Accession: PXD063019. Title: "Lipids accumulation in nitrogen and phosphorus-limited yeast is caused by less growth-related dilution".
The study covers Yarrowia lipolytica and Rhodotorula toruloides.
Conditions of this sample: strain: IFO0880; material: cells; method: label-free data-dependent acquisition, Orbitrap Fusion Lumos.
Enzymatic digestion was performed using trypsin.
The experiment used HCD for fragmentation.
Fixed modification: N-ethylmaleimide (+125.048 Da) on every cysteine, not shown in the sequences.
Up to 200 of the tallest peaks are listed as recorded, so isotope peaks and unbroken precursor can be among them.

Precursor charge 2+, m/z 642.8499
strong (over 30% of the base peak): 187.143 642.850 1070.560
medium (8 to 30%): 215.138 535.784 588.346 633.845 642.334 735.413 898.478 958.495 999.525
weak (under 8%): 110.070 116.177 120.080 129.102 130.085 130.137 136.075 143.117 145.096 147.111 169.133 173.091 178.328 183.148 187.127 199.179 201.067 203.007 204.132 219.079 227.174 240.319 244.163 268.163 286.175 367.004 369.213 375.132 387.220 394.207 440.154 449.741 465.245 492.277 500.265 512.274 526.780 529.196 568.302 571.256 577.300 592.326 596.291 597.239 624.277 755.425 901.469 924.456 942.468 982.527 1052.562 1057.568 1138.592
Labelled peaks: 147.111 (y1), 588.346 (y5), 735.413 (y6), 898.478 (y7), 449.741 (y7(2+)), 999.525 (y8), 500.265 (y8(2+)), 1070.560 (y9), 535.784 (y9(2+)), 592.326 (y10(2+)), 215.138 (b2), 286.175 (b3), 387.220 (b4), 1138.592 (b10), 129.102 (y1-18), 130.085 (y1-17), 526.780 (y9-18(2+)), 268.163 (b3-18), 369.213 (b4-18), 187.143 (a2), 633.845 (precursor-18(2+)), 642.850 (precursor(2+)), 145.096 (internal-AT-28), 173.091 (internal-AT), 120.080 (imm(F)), 136.075 (imm(Y))
Likeliest peptide: TLATYFGRLDK (prob. 99%)
Elemental formula: C59H93N15O17 | Precursor error: -1.7 ppm | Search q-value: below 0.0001 | Measured neutral mass: 1283.685 Da | Termini: one end was not made by the enzyme | Stretches of unproven order: G7-D10